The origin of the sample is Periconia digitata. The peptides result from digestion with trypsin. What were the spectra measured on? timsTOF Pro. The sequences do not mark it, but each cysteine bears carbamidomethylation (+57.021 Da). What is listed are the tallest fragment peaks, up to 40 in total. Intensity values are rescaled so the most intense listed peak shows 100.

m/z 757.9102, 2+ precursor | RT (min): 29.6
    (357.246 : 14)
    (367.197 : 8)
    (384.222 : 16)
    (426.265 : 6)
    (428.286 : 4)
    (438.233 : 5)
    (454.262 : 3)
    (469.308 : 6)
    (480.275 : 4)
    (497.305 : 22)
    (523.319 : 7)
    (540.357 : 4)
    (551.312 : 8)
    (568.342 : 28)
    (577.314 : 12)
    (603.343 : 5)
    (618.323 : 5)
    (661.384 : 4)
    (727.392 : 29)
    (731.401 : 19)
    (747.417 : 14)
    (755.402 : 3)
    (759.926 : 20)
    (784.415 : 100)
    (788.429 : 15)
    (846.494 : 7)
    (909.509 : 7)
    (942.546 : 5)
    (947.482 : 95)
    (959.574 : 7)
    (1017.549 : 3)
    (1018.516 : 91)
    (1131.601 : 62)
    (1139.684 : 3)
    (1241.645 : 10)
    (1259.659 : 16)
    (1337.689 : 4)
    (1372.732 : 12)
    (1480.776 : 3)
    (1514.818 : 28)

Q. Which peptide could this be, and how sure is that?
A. {"AALQLAYGPDSAPIK": "99%"}

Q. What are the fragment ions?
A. 357.246 is y3, 367.197 is b4-NH3, 384.222 is b4, 428.286 is y4, 469.308 is a5, 480.275 is b5-NH3, 497.305 is b5, 551.312 is b6-NH3, 568.342 is b6, 727.392 is y7, 731.401 is b7, 784.415 is y8, 788.429 is b8, 947.482 is y9, 1018.516 is y10, 1131.601 is y11, 1241.645 is y12-H2O, 1259.659 is y12, 1372.732 is y13, 1514.818 is precursor

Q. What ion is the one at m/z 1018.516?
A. m/z 1018.516: y10, the last 10 residues (AYGPDSAPIK), charge 1+.

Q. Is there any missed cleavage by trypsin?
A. No.